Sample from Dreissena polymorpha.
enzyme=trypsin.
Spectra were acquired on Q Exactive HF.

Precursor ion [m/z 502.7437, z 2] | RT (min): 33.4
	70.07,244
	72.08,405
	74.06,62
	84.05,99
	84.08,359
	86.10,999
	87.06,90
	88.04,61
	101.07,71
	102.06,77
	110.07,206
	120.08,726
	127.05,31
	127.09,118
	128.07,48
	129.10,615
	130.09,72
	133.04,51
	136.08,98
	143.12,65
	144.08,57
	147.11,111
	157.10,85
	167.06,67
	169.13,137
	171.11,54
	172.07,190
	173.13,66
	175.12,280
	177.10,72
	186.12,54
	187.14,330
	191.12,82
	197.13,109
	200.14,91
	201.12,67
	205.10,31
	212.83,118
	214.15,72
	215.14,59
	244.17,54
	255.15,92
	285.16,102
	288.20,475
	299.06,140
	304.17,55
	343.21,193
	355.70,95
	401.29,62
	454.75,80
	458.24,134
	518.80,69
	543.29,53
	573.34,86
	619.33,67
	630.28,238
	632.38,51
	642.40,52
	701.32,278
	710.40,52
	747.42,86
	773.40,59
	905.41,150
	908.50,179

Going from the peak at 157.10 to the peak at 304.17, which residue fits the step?
That is a gap of 147.07, so it matches phenylalanine (F) (residue mass 147.07).

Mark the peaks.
{"y1 +R": 175.12, "y3 +AP": 343.21, "y4 +D": 458.24, "y6 +GD": 630.28, "y7 +A": 701.32, "y9 +GF": 905.41, "b2 +VG": 157.10, "b3 +F": 304.17, "y2-NH3": 255.15, "a2": 129.10, "Imm-P": 70.07, "Imm-V": 72.08, "Imm-D": 88.04, "Imm-F": 120.08}

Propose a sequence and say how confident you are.
1. VGFAGDDAPR 99%
Probable second peptide in the scan: NGLLAKPTHGDIIR, charge 3, m/z 502.29; its peaks: b2 172.07, b3 285.16, y2 288.20, y3 401.29, y5 573.34, y6 710.40, y8 908.50